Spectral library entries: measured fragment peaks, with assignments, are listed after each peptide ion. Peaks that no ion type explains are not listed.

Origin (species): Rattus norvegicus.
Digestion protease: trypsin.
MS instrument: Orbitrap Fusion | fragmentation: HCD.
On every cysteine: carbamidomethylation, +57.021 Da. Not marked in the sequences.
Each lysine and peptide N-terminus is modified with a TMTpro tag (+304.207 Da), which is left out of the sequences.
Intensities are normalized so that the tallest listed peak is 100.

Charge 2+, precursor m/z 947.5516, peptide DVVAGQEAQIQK
305.214; 29 cleaved tag | 329.145; 7 internal QEA | 420.241; 100 b1
451.320; 77 y1 | 491.315; 16 a2 | 519.309; 66 b2
562.352; 13 y2-NH3 | 579.378; 50 y2 | 590.383; 11 a3
618.378; 77 b3 | 689.415; 42 b4 | 692.462; 30 y3
746.436; 17 b5 | 820.521; 14 y4 | 874.494; 17 b6
891.558; 15 y5 | 939.043; 7 precursor-NH3++ | 1003.537; 20 b7
1020.599; 7 y6 | 1021.602; 8 y6 iso1 | 1074.574; 16 b8
1075.578; 19 b8 iso1 | 1202.633; 15 b9 | 1276.716; 6 y9
Confidence: almost certain, 99%

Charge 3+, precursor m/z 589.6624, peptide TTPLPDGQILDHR
175.119; 22 y1 | 185.092; 6 internal PD-CO | 186.087; 4 internal GQ
213.087; 13 internal PD | 270.109; 7 internal PDG | 294.168; 6 y2-H2O
295.151; 4 y2-NH3 | 301.114; 2 internal DGQ | 305.215; 3 cleaved tag
312.178; 100 y2 | 398.167; 10 internal PDGQ | 406.262; 20 b1
427.205; 6 y3 | 479.315; 6 a2 | 489.299; 43 b2-H2O
507.310; 100 b2 | 525.770; 4 y9++ | 540.289; 11 y4
586.352; 3 b3-H2O | 653.373; 9 y5 | 689.452; 17 a4
717.447; 23 b4 | 838.454; 17 y7 | 953.481; 8 y8
1032.523; 2 y9-H2O | 1033.519; 3 y9-H2O iso1 | 1050.533; 17 y9
Confidence: almost certain, 99%